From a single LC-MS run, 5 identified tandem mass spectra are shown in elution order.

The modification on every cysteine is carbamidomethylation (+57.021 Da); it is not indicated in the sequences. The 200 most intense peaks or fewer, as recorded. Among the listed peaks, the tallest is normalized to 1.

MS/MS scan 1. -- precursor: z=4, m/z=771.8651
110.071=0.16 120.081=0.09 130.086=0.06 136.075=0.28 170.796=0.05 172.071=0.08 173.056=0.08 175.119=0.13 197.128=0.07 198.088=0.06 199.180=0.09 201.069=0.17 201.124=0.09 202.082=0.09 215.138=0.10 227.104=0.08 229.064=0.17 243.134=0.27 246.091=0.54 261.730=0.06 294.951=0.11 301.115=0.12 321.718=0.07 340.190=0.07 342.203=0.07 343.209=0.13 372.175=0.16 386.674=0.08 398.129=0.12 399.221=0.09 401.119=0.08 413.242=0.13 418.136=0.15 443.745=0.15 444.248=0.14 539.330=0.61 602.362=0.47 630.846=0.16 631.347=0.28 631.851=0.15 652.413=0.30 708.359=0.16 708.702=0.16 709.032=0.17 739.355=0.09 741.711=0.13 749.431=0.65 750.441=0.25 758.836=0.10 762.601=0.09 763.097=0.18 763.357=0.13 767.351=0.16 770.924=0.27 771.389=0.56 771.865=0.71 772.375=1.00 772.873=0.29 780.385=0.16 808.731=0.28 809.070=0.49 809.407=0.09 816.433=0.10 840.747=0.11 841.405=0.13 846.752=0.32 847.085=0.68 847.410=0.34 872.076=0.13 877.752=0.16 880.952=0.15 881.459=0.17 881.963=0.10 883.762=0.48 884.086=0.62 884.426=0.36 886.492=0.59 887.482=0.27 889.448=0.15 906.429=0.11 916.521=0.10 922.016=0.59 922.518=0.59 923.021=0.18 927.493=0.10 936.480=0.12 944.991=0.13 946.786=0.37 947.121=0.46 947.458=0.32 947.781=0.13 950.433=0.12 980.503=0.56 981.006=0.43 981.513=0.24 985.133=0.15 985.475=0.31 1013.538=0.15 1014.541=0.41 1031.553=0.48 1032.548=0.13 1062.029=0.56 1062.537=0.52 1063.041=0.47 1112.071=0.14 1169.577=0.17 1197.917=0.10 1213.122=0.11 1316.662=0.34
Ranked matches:
1. MNGDQNSDVYAQEKQDFVQHFSQIVR as its M+1 isotope [90%]
Monoisotopic mass: 3082.4203 Da
Fragment matches:
847.085 y21^3 13C
749.431 y6
886.492 y7
1062.029 y17^2
980.503 y16^2
246.091 b2
1062.537 y17^2 13C
809.070 y20^3 13C
1063.041 y17^2 13C2
602.362 y5
947.121 y24^3 13C
981.006 y16^2 13C
1014.541 y8
946.786 y24^3
947.458 y24^3 13C2
846.752 y21^3
808.731 y20^3
136.075 immonium Y
631.347 y10^2 13C
750.441 y6 13C
981.513 y16^2 13C2
229.064 b2-NH3
881.459 y14^2 13C
110.071 immonium H
767.351 precursor-NH3^4
630.846 y10^2
708.359 y17^3
889.448 y22^3
418.136 b4
880.952 y14^2
631.851 y10^2 13C2
443.745 y7^2
444.248 y7^2 13C
944.991 y15^2
175.119 y1
301.115 int(GDQ)
936.480 y15-NH3^2
881.963 y14^2 13C2
816.433 y13^2
202.082 int(NS)
120.081 immonium F
809.407 y20^3 13C2
172.071 int(NG)
401.119 b4-NH3
173.056 int(GD)

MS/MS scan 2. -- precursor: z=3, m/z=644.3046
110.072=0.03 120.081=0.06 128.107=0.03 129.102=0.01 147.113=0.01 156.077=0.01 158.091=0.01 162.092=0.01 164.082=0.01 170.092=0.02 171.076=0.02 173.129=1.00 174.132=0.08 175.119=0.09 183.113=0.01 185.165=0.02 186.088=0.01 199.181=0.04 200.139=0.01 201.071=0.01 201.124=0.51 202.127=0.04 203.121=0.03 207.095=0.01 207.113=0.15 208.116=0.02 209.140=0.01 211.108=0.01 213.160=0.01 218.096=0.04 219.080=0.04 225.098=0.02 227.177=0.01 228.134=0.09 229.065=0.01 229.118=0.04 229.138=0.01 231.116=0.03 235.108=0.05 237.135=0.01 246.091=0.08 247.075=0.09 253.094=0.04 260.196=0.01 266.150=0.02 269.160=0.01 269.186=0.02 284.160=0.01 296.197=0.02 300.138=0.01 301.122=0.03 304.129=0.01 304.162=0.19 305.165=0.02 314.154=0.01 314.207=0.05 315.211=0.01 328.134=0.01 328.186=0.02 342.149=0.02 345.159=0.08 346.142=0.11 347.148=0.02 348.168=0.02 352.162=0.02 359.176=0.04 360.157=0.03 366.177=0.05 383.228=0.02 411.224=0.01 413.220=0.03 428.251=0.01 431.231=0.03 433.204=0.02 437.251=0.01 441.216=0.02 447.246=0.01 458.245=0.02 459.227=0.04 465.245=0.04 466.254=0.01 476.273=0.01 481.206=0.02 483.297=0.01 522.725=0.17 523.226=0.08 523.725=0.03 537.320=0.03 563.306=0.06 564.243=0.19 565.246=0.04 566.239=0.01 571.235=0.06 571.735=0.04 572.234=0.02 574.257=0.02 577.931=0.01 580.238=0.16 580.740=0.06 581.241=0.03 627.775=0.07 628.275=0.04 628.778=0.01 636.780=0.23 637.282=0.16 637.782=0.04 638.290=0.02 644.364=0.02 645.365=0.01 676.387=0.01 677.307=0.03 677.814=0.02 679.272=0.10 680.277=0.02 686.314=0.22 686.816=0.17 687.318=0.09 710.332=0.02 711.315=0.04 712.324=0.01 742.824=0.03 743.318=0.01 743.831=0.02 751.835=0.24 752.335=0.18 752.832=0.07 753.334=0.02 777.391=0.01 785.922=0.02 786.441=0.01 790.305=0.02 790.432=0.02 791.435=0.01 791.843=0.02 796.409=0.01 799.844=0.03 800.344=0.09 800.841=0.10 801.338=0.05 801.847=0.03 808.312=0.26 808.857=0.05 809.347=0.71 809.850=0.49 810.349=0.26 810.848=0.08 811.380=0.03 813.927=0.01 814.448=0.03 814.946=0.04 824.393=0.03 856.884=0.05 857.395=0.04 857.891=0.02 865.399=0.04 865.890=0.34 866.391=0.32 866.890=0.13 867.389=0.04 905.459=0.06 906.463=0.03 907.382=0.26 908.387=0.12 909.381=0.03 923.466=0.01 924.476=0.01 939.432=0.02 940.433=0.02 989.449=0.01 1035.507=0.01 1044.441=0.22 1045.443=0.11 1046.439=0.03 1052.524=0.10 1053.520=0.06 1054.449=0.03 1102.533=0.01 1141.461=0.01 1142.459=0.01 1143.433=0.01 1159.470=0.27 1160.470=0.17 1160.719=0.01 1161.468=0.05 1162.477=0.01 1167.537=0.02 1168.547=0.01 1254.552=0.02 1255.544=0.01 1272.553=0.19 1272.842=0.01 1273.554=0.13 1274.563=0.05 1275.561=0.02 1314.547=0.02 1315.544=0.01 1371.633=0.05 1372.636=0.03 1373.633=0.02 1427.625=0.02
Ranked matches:
1. SLIN[Deamidated]MVLDHVEDMEER [95%]
Monoisotopic mass: 1929.8812 Da
Fragment matches:
173.129 a2
809.347 y13^2
201.124 b2
809.850 y13^2 13C
865.890 y14^2
866.391 y14^2 13C
1159.470 y9
808.312 y6
907.382 y7
810.349 y13^2 13C2
751.835 y12^2
636.780 y10^2
686.314 y11^2
1044.441 y8
564.243 y4
304.162 y2
1272.553 y10
752.335 y12^2 13C
522.725 y8^2
686.816 y11^2 13C
1160.470 y9 13C
637.282 y10^2 13C
580.238 y9^2
866.890 y14^2 13C2
1273.554 y10 13C
908.387 y7 13C
1045.443 y8 13C
346.142 int(N[Deamidated]MV)
679.272 y5
800.841 y13-H2O^2 13C
247.075 int(N[Deamidated]M)
800.344 y13-H2O^2
175.119 y1
687.318 y11^2 13C2
523.226 y8^2 13C
810.848 y13^2 13C3
174.132 a2 13C
752.832 y12^2 13C2
627.775 y10-H2O^2
580.740 y9^2 13C
571.235 y9-H2O^2
801.338 y13-H2O^2 13C2
1161.468 y9 13C2
1371.633 y11
314.207 b3
1274.563 y10 13C2
856.884 y14-H2O^2
366.177 int(LDH)
565.246 y4 13C
202.127 b2 13C
867.389 y14^2 13C3
628.275 y10-H2O^2 13C
637.782 y10^2 13C2
229.118 int(IN[Deamidated])
465.245 int(VLDH)
459.227 int(IN[Deamidated]MV)
219.080 int(N[Deamidated]M-CO)
199.181 int(LI-CO)
571.735 y9-H2O^2 13C
253.094 int(DH)
1046.439 y8 13C2
677.307 y11-H2O^2
360.157 int(IN[Deamidated]M)
742.824 y12-H2O^2
581.241 y9^2 13C2
1372.636 y11 13C
203.121 int(MV-CO)
110.072 immonium H
523.725 y8^2 13C2
231.116 int(MV)
801.847 y13-H2O^2 13C3
753.334 y12^2 13C3
680.277 y5 13C
352.162 int(DHV)
433.204 y3
677.814 y11-H2O^2 13C
185.165 int(VL-CO)
225.098 int(DH-CO)
1254.552 y10-H2O
481.206 int(DHVE)
1373.633 y11 13C2
328.186 int(VLD)
638.290 y10^2 13C3
347.148 int(N[Deamidated]MV) 13C
1275.561 y10 13C3
790.305 y6-H2O
572.234 y9-H2O^2 13C2
296.197 b3-H2O
305.165 y2 13C
1162.477 y9 13C3
1255.544 y10-H2O 13C
183.113 b2-H2O
158.091 y1-NH3
411.224 b4-H2O
628.778 y10-H2O^2 13C2
1141.461 y9-H2O
1142.459 y9-H2O 13C
315.211 b3 13C
213.160 int(VL)
237.135 int(HV)
227.177 int(LI)
209.140 int(HV-CO)

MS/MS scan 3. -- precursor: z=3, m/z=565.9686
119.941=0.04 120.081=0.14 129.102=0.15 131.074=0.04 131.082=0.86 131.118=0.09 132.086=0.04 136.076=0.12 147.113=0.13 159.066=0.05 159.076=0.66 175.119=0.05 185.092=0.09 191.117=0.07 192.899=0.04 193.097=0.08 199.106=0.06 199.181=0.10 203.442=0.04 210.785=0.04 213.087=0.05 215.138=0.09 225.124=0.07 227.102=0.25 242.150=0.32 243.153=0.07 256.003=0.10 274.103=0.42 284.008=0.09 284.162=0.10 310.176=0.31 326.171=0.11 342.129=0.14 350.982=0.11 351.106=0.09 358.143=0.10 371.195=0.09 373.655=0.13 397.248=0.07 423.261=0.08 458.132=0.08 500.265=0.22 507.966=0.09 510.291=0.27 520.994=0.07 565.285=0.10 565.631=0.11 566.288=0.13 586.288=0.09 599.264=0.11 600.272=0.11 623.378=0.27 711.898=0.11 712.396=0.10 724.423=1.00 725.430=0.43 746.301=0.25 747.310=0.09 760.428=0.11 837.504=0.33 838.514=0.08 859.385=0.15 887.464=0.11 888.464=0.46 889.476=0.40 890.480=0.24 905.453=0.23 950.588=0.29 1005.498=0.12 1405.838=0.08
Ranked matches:
1. SADPEVM[Oxidation]LLTLSLYK [99%]
Monoisotopic mass: 1694.8801 Da
Fragment matches:
724.423 y6
131.082 a2
159.076 b2
725.430 y6 13C
274.103 b3
837.504 y7
310.176 y2
950.588 y8
510.291 y4
623.378 y5
746.301 b7
227.102 int(PE)
129.102 y1-H2O
859.385 b8
342.129 int(DPE)
147.113 y1
136.076 immonium Y
599.264 b6
711.898 y12^2
326.171 int(PEV)
712.396 y12^2 13C
215.138 int(LT)
747.310 b7 13C
185.092 int(DP-CO)
586.288 int(PEVM[Oxidation]L)
838.514 y7 13C
423.261 y3
199.106 int(PE-CO)
213.087 int(DP)
132.086 a2 13C

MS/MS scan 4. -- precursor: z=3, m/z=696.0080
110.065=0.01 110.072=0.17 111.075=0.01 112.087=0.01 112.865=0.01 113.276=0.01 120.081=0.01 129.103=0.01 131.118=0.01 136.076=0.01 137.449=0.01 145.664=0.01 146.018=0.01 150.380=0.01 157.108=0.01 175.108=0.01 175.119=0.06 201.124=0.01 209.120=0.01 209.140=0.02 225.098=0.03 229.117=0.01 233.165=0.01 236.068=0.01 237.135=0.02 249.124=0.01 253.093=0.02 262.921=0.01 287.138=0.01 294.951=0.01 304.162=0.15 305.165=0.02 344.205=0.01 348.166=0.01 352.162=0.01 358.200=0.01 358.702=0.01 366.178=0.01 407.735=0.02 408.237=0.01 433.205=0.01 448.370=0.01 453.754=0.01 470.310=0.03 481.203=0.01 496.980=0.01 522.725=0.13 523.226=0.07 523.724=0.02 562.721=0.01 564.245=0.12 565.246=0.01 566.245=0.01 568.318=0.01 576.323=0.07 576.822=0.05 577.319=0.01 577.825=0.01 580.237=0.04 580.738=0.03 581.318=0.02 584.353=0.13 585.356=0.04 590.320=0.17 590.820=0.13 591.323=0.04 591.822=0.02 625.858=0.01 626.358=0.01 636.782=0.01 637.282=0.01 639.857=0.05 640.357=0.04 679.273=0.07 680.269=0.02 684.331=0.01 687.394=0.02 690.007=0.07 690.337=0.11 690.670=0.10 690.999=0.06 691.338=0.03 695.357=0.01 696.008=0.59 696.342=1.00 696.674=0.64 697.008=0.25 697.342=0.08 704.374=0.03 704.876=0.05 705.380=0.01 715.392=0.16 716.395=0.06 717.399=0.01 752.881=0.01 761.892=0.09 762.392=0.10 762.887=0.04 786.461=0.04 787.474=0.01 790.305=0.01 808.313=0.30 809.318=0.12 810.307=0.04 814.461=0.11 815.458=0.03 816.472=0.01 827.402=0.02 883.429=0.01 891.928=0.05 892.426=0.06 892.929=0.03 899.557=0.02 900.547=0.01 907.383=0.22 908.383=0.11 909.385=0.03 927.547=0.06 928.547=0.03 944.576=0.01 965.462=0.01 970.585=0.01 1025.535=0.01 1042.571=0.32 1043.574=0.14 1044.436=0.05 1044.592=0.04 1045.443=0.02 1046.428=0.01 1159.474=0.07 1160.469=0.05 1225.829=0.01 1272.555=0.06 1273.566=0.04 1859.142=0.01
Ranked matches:
1. RSLINMVLDHVEDMEER [99%]
Monoisotopic mass: 2084.9983 Da
Fragment matches:
696.342 precursor^3 13C
696.674 precursor^3 13C2
696.008 precursor^3
1042.571 b9
808.313 y6
697.008 precursor^3 13C3
907.383 y7
590.320 b10^2
110.072 immonium H
715.392 b6
304.162 y2
1043.574 b9 13C
590.820 b10^2 13C
522.725 y8^2
584.353 b5
809.318 y6 13C
564.245 y4
814.461 b7
690.337 precursor-NH3^3
908.383 y7 13C
690.670 precursor-NH3^3 13C
762.392 b13^2 13C
761.892 b13^2
679.273 y5
690.007 precursor-H2O^3
1159.474 y9
523.226 y8^2 13C
716.395 b6 13C
175.119 y1
927.547 b8
690.999 precursor-NH3^3 13C2
892.426 b15^2 13C
1272.555 y10
639.857 b11^2
1044.436 y8
1160.469 y9 13C
891.928 b15^2
704.876 b12^2 13C
640.357 b11^2 13C
762.887 b13^2 13C2
1273.566 y10 13C
591.323 b10^2 13C2
580.237 y9^2
585.356 b5 13C
892.929 b15^2 13C2
704.374 b12^2
815.458 b7 13C
928.547 b8 13C
691.338 precursor-NH3^3 13C3
225.098 int(DH-CO)
909.385 y7 13C2
580.738 y9^2 13C
470.310 b4
1045.443 y8 13C
209.140 int(HV-CO)
253.093 int(DH)
687.394 a6
305.165 y2 13C
237.135 int(HV)
523.724 y8^2 13C2
407.735 b7^2
591.822 b10^2 13C3
827.402 b14^2
899.557 a8
581.318 b10-H2O^2
481.203 int(DHVE)
636.782 y10^2
790.305 y6-H2O
358.200 b6^2
157.108 y1-H2O
752.881 b13-H2O^2
637.282 y10^2 13C
433.205 y3
717.399 b6 13C2
408.237 b7^2 13C
705.380 b12^2 13C2
366.178 int(LDH)
565.246 y4 13C
352.162 int(DHV)
965.462 y16^2
358.702 b6^2 13C
229.117 int(LD)
111.075 immonium H 13C
287.138 y2-NH3
112.087 immonium R-NH3
201.124 int(SL)

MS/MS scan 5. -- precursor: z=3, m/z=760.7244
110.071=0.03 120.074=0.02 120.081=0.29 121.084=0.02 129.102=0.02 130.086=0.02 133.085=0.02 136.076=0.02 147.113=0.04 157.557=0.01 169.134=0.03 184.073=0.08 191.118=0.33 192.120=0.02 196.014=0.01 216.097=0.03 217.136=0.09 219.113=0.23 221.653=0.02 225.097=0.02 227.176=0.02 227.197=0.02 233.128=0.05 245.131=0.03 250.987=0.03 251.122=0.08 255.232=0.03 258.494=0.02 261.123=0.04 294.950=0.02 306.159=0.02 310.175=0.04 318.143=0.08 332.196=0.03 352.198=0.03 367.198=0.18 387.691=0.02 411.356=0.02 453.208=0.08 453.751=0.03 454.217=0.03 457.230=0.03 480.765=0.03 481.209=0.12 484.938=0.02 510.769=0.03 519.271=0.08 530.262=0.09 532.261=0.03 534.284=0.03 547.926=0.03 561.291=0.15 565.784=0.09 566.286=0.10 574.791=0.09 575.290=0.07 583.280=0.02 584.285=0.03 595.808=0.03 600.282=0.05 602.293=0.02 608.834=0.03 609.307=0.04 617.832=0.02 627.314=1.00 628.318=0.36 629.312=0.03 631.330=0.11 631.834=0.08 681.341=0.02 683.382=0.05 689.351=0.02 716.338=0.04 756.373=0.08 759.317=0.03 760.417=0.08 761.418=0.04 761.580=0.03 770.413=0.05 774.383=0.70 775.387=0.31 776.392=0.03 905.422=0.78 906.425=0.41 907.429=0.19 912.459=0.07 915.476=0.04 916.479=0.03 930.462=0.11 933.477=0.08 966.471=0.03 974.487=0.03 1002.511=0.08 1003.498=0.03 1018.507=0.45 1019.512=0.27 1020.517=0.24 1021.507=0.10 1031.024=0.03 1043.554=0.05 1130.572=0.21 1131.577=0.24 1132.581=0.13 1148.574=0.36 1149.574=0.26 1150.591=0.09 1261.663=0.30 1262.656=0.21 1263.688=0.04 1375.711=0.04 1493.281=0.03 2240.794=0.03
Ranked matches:
1. AFITLHSYSQLLMFPYGYK as its M+1 isotope [90%]
Monoisotopic mass: 2278.1496 Da
Fragment matches:
627.314 y5
905.422 y7
774.383 y6
1018.507 y8
906.425 y7 13C
628.318 y5 13C
1148.574 b10
191.118 a2
775.387 y6 13C
1261.663 b11
120.081 immonium F
1019.512 y8 13C
1149.574 b10 13C
1131.577 y9
1020.517 y8 13C2
219.113 b2
1262.656 b11 13C
1130.572 b10-H2O
907.429 y7 13C2
367.198 y3
1132.581 y9 13C
481.209 int(PYGY)
631.330 b11^2
566.286 b10-H2O^2 13C
565.784 b10-H2O^2
530.262 y4
574.791 b10^2
217.136 int(LM-CO)
933.477 b8
453.208 y7^2
1002.511 b9-H2O
318.143 int(PYG)
631.834 b11^2 13C
575.290 b10^2 13C
233.128 int(PY-CO)
770.413 b7
683.382 b6
915.476 b8-H2O
261.123 int(PY)
310.175 y2
147.113 y1
1031.024 y17^2
916.479 b8-H2O 13C
245.131 int(LM)
110.071 immonium H
352.198 int(TLH)
776.392 y6 13C2
216.097 int(SQ)
510.769 b9^2
974.487 y16^2
332.196 b3
387.691 y6^2
227.176 int(LL)
136.076 immonium Y
129.102 y1-H2O
192.120 a2 13C
121.084 immonium F 13C
225.097 int(HS)
130.086 y1-NH3

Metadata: Sample: Homo sapiens. Enzyme: trypsin. Fragmented using HCD.